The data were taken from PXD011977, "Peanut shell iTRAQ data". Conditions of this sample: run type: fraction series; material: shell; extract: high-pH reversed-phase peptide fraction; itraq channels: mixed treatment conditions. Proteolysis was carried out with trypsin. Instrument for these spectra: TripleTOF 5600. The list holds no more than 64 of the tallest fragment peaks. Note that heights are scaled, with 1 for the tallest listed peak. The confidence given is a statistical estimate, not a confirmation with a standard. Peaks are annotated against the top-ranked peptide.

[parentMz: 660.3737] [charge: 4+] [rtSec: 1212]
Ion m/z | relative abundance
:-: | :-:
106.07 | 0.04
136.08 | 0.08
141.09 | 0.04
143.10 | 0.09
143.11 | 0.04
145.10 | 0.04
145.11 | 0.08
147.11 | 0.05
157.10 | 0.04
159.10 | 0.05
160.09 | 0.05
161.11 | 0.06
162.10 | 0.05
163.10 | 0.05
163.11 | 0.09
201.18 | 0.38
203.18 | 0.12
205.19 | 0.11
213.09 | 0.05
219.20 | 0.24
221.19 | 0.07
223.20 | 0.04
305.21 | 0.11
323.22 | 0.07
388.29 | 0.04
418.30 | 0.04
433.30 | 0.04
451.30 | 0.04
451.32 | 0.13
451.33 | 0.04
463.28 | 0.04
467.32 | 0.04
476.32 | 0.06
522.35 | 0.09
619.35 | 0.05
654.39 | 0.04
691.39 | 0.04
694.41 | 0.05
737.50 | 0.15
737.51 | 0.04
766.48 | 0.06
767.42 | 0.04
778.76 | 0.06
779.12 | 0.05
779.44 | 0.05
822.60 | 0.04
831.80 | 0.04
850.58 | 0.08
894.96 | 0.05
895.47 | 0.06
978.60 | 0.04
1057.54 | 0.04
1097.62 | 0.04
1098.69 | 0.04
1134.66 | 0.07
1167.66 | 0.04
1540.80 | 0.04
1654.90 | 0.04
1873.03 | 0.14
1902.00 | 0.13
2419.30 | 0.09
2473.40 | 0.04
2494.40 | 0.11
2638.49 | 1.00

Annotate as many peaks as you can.
* 451.32 = y1+
* 522.35 = y2+
* 766.48 = y4+
* 1134.66 = y7+
* 1540.80 = y10+
* 894.96 = y12++
* 1902.00 = y13+
* 737.51 = b1+
* 850.58 = b2+
* 476.32 = b3++
* 1873.03 = b10+
* 433.30 = y1-H2O+
* 467.32 = b3-H2O++
* 822.60 = a2+
* 2638.49 = prec+
* 136.08 = imm. Y
* 305.21 = whole tag
* 895.47 = y12++ M+1

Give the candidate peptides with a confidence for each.
1. (itraq8)-K(itraq8)ITFYQDRPDIMAK(itraq8) | very strong

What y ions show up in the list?
y1, y2, y4, y7, y10, y12 and y13.